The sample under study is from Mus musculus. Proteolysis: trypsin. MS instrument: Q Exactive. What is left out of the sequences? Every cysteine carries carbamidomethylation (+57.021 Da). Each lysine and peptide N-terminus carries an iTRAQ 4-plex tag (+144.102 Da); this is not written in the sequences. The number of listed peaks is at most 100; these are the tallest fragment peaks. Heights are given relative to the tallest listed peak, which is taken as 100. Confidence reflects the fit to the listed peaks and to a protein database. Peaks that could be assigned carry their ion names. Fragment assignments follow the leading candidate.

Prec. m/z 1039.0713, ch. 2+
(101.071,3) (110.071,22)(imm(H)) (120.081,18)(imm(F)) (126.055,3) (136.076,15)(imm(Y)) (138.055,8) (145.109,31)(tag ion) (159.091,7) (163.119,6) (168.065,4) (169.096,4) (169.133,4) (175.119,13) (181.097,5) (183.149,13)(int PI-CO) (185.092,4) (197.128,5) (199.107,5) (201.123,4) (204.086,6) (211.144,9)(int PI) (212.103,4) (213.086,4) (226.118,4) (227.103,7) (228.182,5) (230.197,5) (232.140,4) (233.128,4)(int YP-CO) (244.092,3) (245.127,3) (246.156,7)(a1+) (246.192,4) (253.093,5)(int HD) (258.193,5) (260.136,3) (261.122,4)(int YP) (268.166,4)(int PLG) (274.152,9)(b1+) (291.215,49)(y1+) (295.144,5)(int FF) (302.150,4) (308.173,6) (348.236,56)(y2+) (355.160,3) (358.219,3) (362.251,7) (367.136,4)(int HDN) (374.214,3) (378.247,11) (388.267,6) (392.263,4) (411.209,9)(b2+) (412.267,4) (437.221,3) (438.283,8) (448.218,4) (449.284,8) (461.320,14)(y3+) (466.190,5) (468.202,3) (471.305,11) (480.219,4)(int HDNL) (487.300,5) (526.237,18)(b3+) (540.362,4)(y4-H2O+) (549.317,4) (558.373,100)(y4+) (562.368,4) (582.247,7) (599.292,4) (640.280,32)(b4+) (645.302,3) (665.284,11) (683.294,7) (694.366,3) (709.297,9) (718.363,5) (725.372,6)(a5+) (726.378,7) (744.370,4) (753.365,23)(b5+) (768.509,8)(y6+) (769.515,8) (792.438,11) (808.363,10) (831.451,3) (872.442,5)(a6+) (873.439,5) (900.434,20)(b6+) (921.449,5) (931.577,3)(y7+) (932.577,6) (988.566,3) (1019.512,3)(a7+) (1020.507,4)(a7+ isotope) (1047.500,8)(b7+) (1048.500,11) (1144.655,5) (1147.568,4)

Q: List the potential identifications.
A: EHDNLFFVYPIPLGK 0.99

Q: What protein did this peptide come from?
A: DnaJ homolog subfamily B member 13 (Dnajb13, Q80Y75), residues 226 to 240.

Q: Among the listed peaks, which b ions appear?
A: b1, b2, b3, b4, b5, b6 and b7.

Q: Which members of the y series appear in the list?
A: y1, y2, y3, y4, y6 and y7.

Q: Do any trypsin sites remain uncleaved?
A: None.